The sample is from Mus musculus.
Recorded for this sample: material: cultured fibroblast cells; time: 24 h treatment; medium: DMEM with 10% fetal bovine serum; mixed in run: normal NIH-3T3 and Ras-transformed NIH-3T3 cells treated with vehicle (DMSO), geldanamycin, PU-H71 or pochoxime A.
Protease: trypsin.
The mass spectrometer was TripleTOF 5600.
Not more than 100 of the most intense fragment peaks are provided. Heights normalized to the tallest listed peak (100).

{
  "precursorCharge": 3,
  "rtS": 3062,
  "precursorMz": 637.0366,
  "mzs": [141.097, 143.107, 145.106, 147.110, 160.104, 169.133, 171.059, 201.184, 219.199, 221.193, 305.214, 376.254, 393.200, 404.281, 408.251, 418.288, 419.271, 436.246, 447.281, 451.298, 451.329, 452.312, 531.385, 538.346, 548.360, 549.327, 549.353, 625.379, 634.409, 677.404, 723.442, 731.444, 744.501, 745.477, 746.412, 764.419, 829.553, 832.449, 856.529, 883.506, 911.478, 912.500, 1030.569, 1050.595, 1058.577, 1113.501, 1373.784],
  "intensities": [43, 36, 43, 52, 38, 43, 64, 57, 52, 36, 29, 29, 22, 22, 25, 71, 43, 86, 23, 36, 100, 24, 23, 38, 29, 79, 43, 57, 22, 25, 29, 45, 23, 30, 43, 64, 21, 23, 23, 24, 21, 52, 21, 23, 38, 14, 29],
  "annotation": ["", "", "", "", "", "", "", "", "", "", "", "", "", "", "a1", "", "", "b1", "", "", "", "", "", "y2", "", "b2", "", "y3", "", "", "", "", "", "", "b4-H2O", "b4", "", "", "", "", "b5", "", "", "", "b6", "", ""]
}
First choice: [iTRAQ8plex]-MISQFFILSSK[iTRAQ8plex]
How sure: 0.99
Elemental formula: C75[13C]14H145N19[15N]2O22S; Calculated mass: 1908.1004 Da; Precursor mass error: -6.5 ppm; Intensity explained: 25%; Organism: Mus musculus; Neutral mass: 1908.088 Da